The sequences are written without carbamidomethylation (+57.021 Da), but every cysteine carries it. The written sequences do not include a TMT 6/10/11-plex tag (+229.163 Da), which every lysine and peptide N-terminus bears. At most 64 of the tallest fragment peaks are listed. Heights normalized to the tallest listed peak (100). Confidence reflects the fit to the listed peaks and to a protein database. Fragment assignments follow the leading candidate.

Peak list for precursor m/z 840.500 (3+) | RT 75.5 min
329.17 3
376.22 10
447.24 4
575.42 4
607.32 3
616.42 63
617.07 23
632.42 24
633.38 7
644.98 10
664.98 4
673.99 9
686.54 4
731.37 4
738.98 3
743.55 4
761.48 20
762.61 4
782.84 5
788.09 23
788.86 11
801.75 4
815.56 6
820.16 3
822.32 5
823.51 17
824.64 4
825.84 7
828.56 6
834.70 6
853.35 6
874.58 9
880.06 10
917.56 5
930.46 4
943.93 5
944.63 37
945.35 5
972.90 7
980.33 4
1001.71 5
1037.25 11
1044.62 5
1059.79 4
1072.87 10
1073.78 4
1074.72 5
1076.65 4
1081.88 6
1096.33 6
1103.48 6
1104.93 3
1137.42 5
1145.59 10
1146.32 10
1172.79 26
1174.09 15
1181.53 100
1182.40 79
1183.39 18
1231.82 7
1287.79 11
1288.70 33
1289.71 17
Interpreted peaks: 376.22 (y1); 575.42 (y4); 632.42 (y5); 761.48 (y6); 874.58 (y7); 1231.82 (y8); 616.42 (y8^2); 673.99 (y9^2); 917.56 (y13^2); 1096.33 (y14^2); 329.17 (b1); 686.54 (b2); 815.56 (b3); 1044.62 (b5); 1288.70 (b7); 644.98 (b7^2); 823.51 (b8^2); 880.06 (b9^2); 944.63 (b10^2); 1001.71 (b12^2); 1037.25 (b13^2); 1072.87 (b14^2); 743.55 (y6-18); 664.98 (y9-18^2); 633.38 (y5+i); 762.61 (y6+i); 1289.71 (b7+i)
Likeliest peptide: VKETQEDKLEGGAAK - 99%
Modifications: only the fixed ones; Elemental formula: C99[13C]16H195N23[15N]4O34; Explained intensity: 44%; Backbone bonds with an ion: 13 of 14; From protein: Band 4.1-like protein 2 (EPB41L2, O43491); Residues: 177-191

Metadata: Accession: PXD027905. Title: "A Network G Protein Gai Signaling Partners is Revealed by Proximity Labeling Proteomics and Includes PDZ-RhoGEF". The sample under study is from Homo sapiens. Proteins were proteolysed with trypsin. Precursors were fragmented using CID; instrument: Orbitrap Fusion. Low-resolution MS/MS; allow 0.5 m/z on fragment masses.